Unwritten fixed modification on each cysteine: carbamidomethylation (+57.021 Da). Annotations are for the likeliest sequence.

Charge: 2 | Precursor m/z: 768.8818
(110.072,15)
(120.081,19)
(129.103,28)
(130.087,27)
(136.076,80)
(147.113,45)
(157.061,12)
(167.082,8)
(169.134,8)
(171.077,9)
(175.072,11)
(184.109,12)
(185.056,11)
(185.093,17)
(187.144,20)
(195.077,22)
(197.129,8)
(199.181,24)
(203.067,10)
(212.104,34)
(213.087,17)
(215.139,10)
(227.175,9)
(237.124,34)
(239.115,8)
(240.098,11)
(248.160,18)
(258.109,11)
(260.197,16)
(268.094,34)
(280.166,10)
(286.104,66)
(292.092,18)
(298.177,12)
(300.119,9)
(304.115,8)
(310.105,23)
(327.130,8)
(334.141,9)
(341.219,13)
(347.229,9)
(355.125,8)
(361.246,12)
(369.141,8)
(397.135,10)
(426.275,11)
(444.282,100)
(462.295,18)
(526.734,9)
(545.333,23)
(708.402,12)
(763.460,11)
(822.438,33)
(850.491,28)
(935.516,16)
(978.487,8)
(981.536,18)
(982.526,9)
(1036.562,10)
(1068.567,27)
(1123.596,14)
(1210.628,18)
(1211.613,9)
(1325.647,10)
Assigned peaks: 147.11 is y1 +K | 260.20 is y2 +L | 347.23 is y3 +S | 444.28 is y4 +P | 545.33 is y5 +T | 708.40 is y6 +Y | 822.44 is y7 +N | 935.52 is y8 +I | 1036.56 is y9 +T | 1123.60 is y10 +S | 1210.63 is y11 +S | 1325.65 is y12 +D | 212.10 is b2 +NP | 327.13 is b3 +D | 129.10 is y1-18 | 130.09 is y1-17 | 426.28 is y4-18 | 195.08 is b2-17 | 310.11 is b3-17 | 397.14 is b4-17 | 184.11 is a2 | 157.06 is internal SS-18 | 167.08 is internal PS-18 | 175.07 is internal SS | 185.06 is internal DS-18 | 185.09 is internal PS | 187.14 is internal TI-28 | 197.13 is internal TI-18 | 203.07 is internal DS | 213.09 is internal PD | 215.14 is internal TI | 280.17 is internal PSL-18 | 298.18 is internal PSL | 300.12 is internal PDS | 136.08 is immonium Y
Best candidate: NPDSSTINYTPSLK
How sure: 99%
Alternative assignments: none found
Modified residues: none
Mass error: +1.5 ppm
Explained intensity: 60%
Precursor neutral mass: 1535.749 Da

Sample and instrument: Digested with trypsin. Instrument: Q Exactive HF (fragmentation by HCD).